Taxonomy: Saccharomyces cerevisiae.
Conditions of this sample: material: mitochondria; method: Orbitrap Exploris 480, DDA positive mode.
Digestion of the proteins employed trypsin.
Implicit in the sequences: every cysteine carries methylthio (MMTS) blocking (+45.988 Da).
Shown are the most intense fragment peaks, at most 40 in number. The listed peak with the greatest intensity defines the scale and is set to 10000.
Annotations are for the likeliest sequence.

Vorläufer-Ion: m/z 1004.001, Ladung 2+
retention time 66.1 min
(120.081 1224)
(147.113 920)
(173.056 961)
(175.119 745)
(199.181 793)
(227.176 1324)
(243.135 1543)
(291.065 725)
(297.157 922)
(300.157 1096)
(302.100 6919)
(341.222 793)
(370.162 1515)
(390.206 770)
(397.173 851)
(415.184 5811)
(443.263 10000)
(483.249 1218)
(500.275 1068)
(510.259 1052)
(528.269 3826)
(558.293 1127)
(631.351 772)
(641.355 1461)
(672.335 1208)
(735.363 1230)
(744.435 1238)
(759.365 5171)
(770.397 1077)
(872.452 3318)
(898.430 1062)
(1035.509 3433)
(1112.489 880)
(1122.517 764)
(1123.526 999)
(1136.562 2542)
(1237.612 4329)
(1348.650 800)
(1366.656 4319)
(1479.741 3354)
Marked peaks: y1 +K = 147.113, y4 +PAQ = 443.263, y5 +D = 558.293, y6 +N = 672.335, y7 +S = 759.365, y8 +L = 872.452, y9 +Y = 1035.509, y10 +T = 1136.562, y11 +T = 1237.612, y12 +E = 1366.656, y13 +L = 1479.741, b2 +DG = 173.056, b3 +E = 302.100, b4 +L = 415.184, b5 +L = 528.269, b6 +L = 641.355, b7 +E = 770.397, y12-H2O = 1348.650, b4-H2O = 397.173, b5-H2O = 510.259, a5 = 500.275, int. LL-CO = 199.181, int. LL = 227.176, int. EL = 243.135, int. PAQ = 297.157, int. GEL = 300.157
Match: DGELLLETTYLSNDPAQK
Estimated confidence: 0.99
Other possibilities: none found
Share of listed intensity explained: 83%
Cleavages seen: 14 of 17
Measured neutral mass: 2005.987 Da
Residues the ladder does not order: D1-G2, P15-Q17